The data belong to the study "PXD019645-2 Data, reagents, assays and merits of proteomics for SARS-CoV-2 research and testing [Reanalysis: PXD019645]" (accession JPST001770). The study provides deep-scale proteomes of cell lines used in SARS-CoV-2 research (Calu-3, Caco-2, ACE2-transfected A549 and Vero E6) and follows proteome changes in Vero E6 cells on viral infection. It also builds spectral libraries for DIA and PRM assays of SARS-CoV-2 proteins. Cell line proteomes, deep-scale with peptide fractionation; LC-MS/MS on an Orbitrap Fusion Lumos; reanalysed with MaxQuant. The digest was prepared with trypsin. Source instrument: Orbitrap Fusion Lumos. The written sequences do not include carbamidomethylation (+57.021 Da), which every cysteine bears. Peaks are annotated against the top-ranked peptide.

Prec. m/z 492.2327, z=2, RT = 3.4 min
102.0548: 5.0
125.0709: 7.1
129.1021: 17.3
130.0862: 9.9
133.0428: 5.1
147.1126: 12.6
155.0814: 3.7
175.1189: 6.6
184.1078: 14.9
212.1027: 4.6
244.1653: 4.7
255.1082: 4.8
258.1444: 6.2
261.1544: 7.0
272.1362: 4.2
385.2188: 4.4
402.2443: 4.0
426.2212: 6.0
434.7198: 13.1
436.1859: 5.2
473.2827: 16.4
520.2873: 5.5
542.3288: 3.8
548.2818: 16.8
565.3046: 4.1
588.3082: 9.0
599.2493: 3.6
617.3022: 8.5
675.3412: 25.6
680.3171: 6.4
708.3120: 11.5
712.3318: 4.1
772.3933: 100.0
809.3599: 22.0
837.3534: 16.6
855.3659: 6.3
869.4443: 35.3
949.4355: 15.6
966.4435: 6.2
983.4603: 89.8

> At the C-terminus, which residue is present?
Lysine (K)

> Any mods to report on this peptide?
No modification to report.

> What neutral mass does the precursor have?
Subtract 1.00728 from the m/z and multiply the result by 2: 982.451 Da.

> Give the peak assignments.
147.1126 = y1, 436.1859 = y3, 599.2493 = y4, 712.3318 = y5, 434.7198 = y6^2, 272.1362 = b2, 385.2188 = b3, 548.2818 = b4, 708.3120 = b5, 837.3534 = b6, 129.1021 = y1-H2O, 130.0862 = y1-NH3, 258.1444 = y2-H2O, 255.1082 = b2-NH3, 520.2873 = a4, 680.3171 = a5, 809.3599 = a6, 983.4603 = precursor, 102.0548 = E immonium, 133.0428 = C(cam) immonium

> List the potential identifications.
DRLYCEK - 0.99
Probably co-isolated: NPPSDAVQR (2+), giving 175.1189 = y1, 212.1027 = b2, 402.2443 = y3, 473.2827 = y4, 588.3082 = y5, 675.3412 = y6, 772.3933 = y7, 869.4443 = y8